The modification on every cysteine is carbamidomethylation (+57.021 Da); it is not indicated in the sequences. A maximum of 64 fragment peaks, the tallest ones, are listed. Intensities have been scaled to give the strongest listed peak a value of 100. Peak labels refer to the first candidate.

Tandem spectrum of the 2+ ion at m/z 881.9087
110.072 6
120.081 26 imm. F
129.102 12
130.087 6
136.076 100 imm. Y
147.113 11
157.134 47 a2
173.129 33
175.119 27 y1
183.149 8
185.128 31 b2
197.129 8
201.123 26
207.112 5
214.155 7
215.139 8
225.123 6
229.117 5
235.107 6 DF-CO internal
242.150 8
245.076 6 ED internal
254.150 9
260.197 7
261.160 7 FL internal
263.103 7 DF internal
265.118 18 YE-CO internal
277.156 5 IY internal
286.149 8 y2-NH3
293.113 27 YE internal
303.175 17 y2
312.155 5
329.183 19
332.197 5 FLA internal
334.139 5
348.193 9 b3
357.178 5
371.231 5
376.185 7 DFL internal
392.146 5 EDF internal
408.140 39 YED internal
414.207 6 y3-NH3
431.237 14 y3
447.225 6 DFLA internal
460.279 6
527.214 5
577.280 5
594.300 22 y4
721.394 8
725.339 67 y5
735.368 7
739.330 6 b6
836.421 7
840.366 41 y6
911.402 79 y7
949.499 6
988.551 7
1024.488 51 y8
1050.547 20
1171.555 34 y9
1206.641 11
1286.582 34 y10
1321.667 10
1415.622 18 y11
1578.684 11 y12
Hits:
1) AIYEDFLADMYQQR: confident, 99%
Calculated monoisotopic mass: 1761.8032 Da
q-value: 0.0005
Order not shown by the fragments: A1-I2

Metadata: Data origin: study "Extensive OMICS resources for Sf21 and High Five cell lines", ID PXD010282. Species in the dataset: Spodoptera frugiperda and Trichoplusia ni. Conditions of this sample: strain: Sf21; material: cells; extract: tryptic peptides, high pH reversed-phase prefractionated; method: MaxQuant Andromeda peak list, HCD FTMS. Proteolytic enzyme: trypsin. Fragment peaks have been charge-reduced to 1+ wherever their charge could be determined.